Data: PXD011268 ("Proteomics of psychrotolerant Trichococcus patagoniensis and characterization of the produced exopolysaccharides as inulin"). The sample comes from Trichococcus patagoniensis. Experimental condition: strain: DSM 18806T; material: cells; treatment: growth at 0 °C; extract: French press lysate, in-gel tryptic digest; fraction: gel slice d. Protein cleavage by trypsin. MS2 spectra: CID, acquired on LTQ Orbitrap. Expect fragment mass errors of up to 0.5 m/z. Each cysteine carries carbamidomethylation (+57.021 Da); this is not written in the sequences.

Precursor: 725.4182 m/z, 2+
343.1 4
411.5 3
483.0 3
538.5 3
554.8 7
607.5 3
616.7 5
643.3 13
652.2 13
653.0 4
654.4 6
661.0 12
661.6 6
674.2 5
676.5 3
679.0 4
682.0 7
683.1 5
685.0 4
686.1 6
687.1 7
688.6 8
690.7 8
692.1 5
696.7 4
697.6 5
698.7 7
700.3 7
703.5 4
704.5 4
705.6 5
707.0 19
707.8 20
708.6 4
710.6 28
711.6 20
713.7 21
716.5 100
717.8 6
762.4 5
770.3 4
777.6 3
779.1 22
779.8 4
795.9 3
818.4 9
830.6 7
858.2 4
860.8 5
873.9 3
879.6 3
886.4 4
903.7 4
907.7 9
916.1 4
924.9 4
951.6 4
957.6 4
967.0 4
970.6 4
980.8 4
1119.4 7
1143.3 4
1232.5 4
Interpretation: EVLSNKPAKGHAAK (confident)
Chemical formula: C63H108N20O19 | Calculated mass: 1448.8100 Da | Mass error: +8.2 ppm | Explained intensity: 30% | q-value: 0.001 | Source protein: Large ribosomal subunit protein uL3 (rplC, A0A2T5IPA3) | Taxon: Trichococcus patagoniensis | Order taken from the database: V2-K6, A8-K9, G10-A12, A13-K14
Peaks accounted for: 483.0 y5, 643.3 a6 or b13-H2O++, 661.0 y13++, 682.0 y7, 716.5 parent-H2O++, 779.1 y8, 1232.5 b12